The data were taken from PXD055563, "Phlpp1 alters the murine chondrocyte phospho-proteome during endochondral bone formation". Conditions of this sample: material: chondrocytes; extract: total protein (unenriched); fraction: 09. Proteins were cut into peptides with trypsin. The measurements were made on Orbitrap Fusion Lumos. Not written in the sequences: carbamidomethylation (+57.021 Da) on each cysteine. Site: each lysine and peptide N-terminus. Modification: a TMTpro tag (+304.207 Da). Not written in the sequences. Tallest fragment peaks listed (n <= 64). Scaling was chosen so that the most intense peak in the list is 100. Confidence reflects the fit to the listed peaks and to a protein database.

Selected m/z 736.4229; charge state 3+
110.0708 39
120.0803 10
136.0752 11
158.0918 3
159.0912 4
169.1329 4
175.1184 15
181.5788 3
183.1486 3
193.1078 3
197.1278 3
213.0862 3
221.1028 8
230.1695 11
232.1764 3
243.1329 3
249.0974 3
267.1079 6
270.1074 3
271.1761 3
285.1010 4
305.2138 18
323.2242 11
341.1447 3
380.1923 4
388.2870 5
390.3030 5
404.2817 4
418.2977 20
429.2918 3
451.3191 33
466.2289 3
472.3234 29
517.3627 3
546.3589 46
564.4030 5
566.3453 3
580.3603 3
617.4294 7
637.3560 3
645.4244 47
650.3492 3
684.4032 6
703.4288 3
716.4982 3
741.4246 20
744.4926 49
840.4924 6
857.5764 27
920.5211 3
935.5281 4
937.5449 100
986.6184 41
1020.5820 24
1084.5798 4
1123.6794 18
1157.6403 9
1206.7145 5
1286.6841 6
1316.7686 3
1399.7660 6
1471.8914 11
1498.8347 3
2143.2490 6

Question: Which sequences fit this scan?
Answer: {"LQVVLEHM[+15.9949]PVGPDAILR": "confident, 99%"}

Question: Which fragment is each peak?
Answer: imm. H = 110.0708, y1-NH3 = 158.0918, int(PV-CO) = 169.1329, y1 = 175.1184, int(PV) = 197.1278, int(PD) = 213.0862, int(LE) = 243.1329, int(EH-H2O) = 249.0974, int(EH) = 267.1079, int(GPD) = 270.1074, y2-NH3 = 271.1761, int(HM[+15.9949]) = 285.1010, whole tag = 305.2138, int(GPDA) = 341.1447, int(LEH) = 380.1923, a1 = 390.3030, b1 = 418.2977, int(PVGPD) = 466.2289, y4 = 472.3234, b2 = 546.3589, a3 = 617.4294, b3 = 645.4244, y6 = 684.4032, a4 = 716.4982, y7 = 741.4246, b4 = 744.4926, y8 = 840.4924, b5 = 857.5764, y9-NH3 = 920.5211, y9 = 937.5449, b6 = 986.6184, y10-CH4SO = 1020.5820, y10 = 1084.5798, b7 = 1123.6794, y11-CH4SO = 1157.6403, b8-CH4SO = 1206.7145, y12-CH4SO = 1286.6841, y13-CH4SO = 1399.7660, y14-CH4SO = 1498.8347